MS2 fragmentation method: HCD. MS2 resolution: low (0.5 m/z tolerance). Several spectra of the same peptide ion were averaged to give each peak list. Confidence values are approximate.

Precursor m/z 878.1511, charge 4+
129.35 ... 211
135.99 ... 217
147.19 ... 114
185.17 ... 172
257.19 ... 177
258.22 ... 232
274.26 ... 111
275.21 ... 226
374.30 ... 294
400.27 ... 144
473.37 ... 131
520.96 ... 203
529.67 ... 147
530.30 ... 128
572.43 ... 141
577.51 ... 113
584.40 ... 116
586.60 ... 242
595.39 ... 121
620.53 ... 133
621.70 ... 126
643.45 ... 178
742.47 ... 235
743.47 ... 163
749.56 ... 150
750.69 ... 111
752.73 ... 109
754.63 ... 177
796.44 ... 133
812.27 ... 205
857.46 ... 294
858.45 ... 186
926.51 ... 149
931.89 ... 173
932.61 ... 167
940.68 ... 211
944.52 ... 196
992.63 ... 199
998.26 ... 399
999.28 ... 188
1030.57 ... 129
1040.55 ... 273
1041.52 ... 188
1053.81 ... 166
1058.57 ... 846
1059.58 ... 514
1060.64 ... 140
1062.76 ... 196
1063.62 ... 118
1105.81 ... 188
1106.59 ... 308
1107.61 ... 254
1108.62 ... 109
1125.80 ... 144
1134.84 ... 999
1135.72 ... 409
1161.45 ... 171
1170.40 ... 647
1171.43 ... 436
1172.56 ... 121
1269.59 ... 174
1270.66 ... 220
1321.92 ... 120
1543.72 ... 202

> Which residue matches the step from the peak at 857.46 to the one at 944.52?
Difference 87.06, in line with serine (S) (residue mass 87.03).

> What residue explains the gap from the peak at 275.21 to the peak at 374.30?
The peaks are 99.09 apart, matching valine (V) with residue mass 99.07.

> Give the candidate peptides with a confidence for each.
YVHQDVDSNLAGSEDQEDADTLDKDEFVVQK
Confidence in the match: 99%
Also possible: nothing close

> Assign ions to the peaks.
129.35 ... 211 ?
135.99 ... 217 ?
147.19 ... 114 y(1)
185.17 ... 172 ?
257.19 ... 177 y(2)-H2O
258.22 ... 232 y(2)-NH3
274.26 ... 111 ?
275.21 ... 226 y(2)
374.30 ... 294 y(3)
400.27 ... 144 b(3)
473.37 ... 131 y(4)
520.96 ... 203 ?
529.67 ... 147 ?
530.30 ... 128 ?
572.43 ... 141 ?
577.51 ... 113 ?
584.40 ... 116 ?
586.60 ... 242 b(10)++
595.39 ... 121 ?
620.53 ... 133 y(5)
621.70 ... 126 ?
643.45 ... 178 b(5)
742.47 ... 235 b(6)
743.47 ... 163 ?
749.56 ... 150 y(6)
750.69 ... 111 ?
752.73 ... 109 ?
754.63 ... 177 y(13)++
796.44 ... 133 ?
812.27 ... 205 ?
857.46 ... 294 b(7)
858.45 ... 186 b(7) M+1
926.51 ... 149 b(8)-H2O
931.89 ... 173 ?
932.61 ... 167 ?
940.68 ... 211 y(16)++
944.52 ... 196 b(8)
992.63 ... 199 y(8)
998.26 ... 399 y(17)++
999.28 ... 188 ?
1030.57 ... 129 a(9)
1040.55 ... 273 b(9)-H2O
1041.52 ... 188 ?
1053.81 ... 166 ?
1058.57 ... 846 b(9)
1059.58 ... 514 b(9) M+1
1060.64 ... 140 ?
1062.76 ... 196 y(18)++
1063.62 ... 118 ?
1105.81 ... 188 ?
1106.59 ... 308 ?
1107.61 ... 254 y(9)
1108.62 ... 109 y(9) M+1
1125.80 ... 144 ?
1134.84 ... 999 y(20)++
1135.72 ... 409 ?
1161.45 ... 171 ?
1170.40 ... 647 y(21)++
1171.43 ... 436 ?
1172.56 ... 121 ?
1269.59 ... 174 ?
1270.66 ... 220 ?
1321.92 ... 120 ?
1543.72 ... 202 ?